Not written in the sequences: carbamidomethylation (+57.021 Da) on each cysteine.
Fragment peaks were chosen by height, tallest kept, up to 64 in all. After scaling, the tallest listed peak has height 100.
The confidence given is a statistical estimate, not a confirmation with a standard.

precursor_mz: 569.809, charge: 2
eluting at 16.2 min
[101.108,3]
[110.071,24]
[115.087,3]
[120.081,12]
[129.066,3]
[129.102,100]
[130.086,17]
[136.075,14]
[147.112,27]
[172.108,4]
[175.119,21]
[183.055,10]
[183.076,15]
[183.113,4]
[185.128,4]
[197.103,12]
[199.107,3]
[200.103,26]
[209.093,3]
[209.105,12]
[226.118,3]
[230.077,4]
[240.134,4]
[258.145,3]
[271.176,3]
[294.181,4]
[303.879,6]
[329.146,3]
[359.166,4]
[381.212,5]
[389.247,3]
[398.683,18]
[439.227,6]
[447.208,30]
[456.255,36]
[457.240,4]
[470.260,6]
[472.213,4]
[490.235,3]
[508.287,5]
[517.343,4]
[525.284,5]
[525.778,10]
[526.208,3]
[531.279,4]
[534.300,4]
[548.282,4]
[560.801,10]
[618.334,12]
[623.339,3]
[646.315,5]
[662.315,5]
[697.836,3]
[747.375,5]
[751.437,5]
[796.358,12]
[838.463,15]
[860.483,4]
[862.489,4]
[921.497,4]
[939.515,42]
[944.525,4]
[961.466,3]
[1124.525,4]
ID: AQTSKELSFK
Certainty: very strong, 99%
Alternatives: none
Elemental formula: C50H83N13O17; Monoisotopic mass: 1137.6030 Da; Bonds covered: 7 of 9; Protein match: Sorbin and SH3 domain-containing protein 2 (SORBS2, O94875); Location: 876-885; Taxon: Homo sapiens
Annotated peaks:
[101.108,3] (immonium K)
[110.071,24] (unassigned)
[115.087,3] (unassigned)
[120.081,12] (immonium F)
[129.066,3] (unassigned)
[129.102,100] (y1-H2O)
[130.086,17] (y1-NH3)
[136.075,14] (unassigned)
[147.112,27] (y1)
[172.108,4] (a2)
[175.119,21] (unassigned)
[183.055,10] (unassigned)
[183.076,15] (b2-NH3)
[183.113,4] (unassigned)
[185.128,4] (unassigned)
[197.103,12] (unassigned)
[199.107,3] (unassigned)
[200.103,26] (b2)
[209.093,3] (unassigned)
[209.105,12] (unassigned)
[226.118,3] (unassigned)
[230.077,4] (unassigned)
[240.134,4] (unassigned)
[258.145,3] (unassigned)
[271.176,3] (unassigned)
[294.181,4] (y2)
[303.879,6] (unassigned)
[329.146,3] (unassigned)
[359.166,4] (unassigned)
[381.212,5] (y3)
[389.247,3] (unassigned)
[398.683,18] (unassigned)
[439.227,6] (unassigned)
[447.208,30] (unassigned)
[456.255,36] (unassigned)
[457.240,4] (unassigned)
[470.260,6] (y8(2+))
[472.213,4] (unassigned)
[490.235,3] (unassigned)
[508.287,5] (unassigned)
[517.343,4] (unassigned)
[525.284,5] (y9-H2O(2+))
[525.778,10] (y9-NH3(2+))
[526.208,3] (unassigned)
[531.279,4] (unassigned)
[534.300,4] (unassigned)
[548.282,4] (unassigned)
[560.801,10] (precursor-H2O(2+))
[618.334,12] (unassigned)
[623.339,3] (y5)
[646.315,5] (unassigned)
[662.315,5] (unassigned)
[697.836,3] (unassigned)
[747.375,5] (unassigned)
[751.437,5] (y6)
[796.358,12] (unassigned)
[838.463,15] (y7)
[860.483,4] (unassigned)
[862.489,4] (unassigned)
[921.497,4] (y8-H2O)
[939.515,42] (y8)
[944.525,4] (unassigned)
[961.466,3] (unassigned)
[1124.525,4] (unassigned)
Looks chimeric with: KALAAAGYDVEKNNSR/3 at m/z 569.63, with y1 at 175.119 | y4 at 490.235 | y5 at 618.334 | y6 at 747.375 | y8 at 961.466 | y9 at 1124.525

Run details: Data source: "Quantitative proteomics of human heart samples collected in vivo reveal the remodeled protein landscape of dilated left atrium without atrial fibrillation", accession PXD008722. Biological source: Homo sapiens. The sample: material: right atrium biopsy; clinical group: mitral valve regurgitation; fraction: 1. Digested with trypsin. Run on Q Exactive, fragmented with HCD.